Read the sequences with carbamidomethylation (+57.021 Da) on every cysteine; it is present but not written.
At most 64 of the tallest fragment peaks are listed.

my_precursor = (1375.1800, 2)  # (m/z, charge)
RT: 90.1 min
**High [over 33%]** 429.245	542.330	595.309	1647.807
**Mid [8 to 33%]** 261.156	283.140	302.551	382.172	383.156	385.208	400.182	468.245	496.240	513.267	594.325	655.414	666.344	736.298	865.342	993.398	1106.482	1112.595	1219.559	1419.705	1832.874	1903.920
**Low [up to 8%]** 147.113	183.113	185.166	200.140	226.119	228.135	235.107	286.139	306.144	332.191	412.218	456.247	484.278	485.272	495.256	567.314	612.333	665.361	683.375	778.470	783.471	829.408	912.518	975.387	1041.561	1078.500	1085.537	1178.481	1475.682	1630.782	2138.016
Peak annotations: 147.113: y1 +K; 261.156: y2 +N; 332.191: y3 +A; 429.245: y4 +P; 542.330: y5 +L; 655.414: y6 +I; 783.471: y7 +Q; 912.518: y8 +E; 1041.561: y9 +E; 1112.595: y10 +A; 1419.705: y13 +GSY; 1647.807: y15 +PM; 1832.874: y17 +GQ; 1903.920: y18 +A; 2138.016: y20 +AY; 228.135: b2 +QV; 400.182: b4 +GD; 513.267: b5 +L; 612.333: b6 +V; 683.375: b7 +A; 412.218: y4-NH3; 1630.782: y15-NH3; 382.172: b4-H2O; 383.156: b4-NH3; 495.256: b5-H2O; 496.240: b5-NH3; 594.325: b6-H2O; 595.309: b6-NH3; 665.361: b7-H2O; 666.344: b7-NH3; 829.408: b8-NH3; 1085.537: b11-NH3; 200.140: a2; 485.272: a5; 226.119: internal QP; 235.107: internal AY; 283.140: internal GQP; 286.139: internal GDL; 306.144: internal AYA; 385.208: internal VGDL; 484.278: internal EQIL
Call: QVGDLVAYAGQPMGSYAEEQILPANK (confidence 99%)
Modified residues: none | Molecular formula: C121H189N31O40S | Cleavages seen: 19 of 25 | Protein match: Probable quinone oxidoreductase (KK1_028210, A0A151S5F2) | Species: Cajanus cajan | Measured neutral mass: 2748.345 Da | Order not fixed by the main ion series: Q1-V2, G3-D4, G10-Q11, P12-M13, G14-Y16

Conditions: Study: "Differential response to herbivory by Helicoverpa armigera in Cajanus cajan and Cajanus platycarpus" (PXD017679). The sample derives from Cajanus cajan. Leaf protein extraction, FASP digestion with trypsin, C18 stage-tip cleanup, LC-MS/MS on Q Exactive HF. Recorded for this sample: material: leaf. Proteins were proteolysed with trypsin. The spectra were recorded on Q Exactive HF.